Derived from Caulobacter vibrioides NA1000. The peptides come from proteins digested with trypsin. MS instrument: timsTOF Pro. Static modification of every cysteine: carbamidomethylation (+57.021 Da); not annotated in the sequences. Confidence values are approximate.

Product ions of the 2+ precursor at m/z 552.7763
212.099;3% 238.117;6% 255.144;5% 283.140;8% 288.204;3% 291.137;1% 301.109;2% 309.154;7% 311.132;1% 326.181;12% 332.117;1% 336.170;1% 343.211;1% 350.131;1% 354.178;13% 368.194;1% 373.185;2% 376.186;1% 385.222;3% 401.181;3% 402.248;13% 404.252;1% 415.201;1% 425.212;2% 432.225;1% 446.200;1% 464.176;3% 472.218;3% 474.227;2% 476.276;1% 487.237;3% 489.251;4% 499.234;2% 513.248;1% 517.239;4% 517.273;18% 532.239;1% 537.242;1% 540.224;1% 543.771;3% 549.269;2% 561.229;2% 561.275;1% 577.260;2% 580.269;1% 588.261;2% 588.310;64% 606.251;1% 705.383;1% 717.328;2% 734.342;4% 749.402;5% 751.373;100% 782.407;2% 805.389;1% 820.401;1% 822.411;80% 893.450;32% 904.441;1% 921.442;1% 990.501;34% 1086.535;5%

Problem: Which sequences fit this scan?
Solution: GGPAAYADNIR
Probability correct: 0.99

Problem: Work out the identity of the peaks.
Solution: 751.373 [y6+], 822.411 [y7+], 588.310 [y5+], 990.501 [y9+], 893.450 [y8+], 517.273 [y4+], 402.248 [y3+], 354.178 [b5+], 326.181 [a5+], 283.140 [b4+], 255.144 [a4+], 734.342 [y6-NH3+], 517.239 [b6+], 288.204 [y2+], 464.176 [int. YADN], 487.237 [y9-NH3++], 543.771 [precursor-H2O++], 385.222 [y3-NH3+], 499.234 [b6-H2O+], 376.186 [y6++], 805.389 [y7-NH3+], 336.170 [b5-H2O+]